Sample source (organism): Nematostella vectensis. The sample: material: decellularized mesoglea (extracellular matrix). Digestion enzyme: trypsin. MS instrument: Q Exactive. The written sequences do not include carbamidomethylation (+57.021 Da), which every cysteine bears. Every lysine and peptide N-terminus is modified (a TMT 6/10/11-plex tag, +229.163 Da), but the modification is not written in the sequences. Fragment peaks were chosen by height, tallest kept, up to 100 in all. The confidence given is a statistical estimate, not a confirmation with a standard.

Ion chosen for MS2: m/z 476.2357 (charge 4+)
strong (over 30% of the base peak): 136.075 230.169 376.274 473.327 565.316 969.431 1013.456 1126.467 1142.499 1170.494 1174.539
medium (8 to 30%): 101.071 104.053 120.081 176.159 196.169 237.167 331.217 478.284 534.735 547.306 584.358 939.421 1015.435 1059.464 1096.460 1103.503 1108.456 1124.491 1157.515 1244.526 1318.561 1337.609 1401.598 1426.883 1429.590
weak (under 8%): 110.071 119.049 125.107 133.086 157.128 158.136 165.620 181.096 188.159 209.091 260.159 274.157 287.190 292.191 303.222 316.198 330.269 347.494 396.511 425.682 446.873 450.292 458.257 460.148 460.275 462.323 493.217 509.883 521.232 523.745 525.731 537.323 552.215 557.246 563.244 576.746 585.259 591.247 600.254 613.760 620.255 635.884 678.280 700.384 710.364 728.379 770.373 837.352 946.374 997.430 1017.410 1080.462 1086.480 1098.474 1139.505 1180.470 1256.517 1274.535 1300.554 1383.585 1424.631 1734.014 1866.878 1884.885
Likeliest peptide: TFSYAGFEMQPK plus a calcium ion in place of two protons (+37.947 Da), site not determined (strong)
Protein's organism: Nematostella vectensis
Ions assigned:
101.071 Imm-Q
104.053 Imm-M
120.081 Imm-F
136.075 Imm-Y
230.169 whole tag
237.167 y2++
303.222 a1+
331.217 b1+
376.274 y1+
450.292 a2+
460.275 b2-H2O+
473.327 y2+
478.284 b2+
523.745 y6++
537.323 a3+
547.306 b3-H2O+
565.316 b3+
584.358 y3-NH3+
700.384 a4+
710.364 b4-H2O+
728.379 b4+
1086.480 y7-NH3+
1103.503 y7+
1142.499 a8+
1157.515 y8-NH3+
1170.494 b8+
1174.539 y8+
1337.609 y9+
1401.598 a10+
1424.631 y10+
1429.590 b10+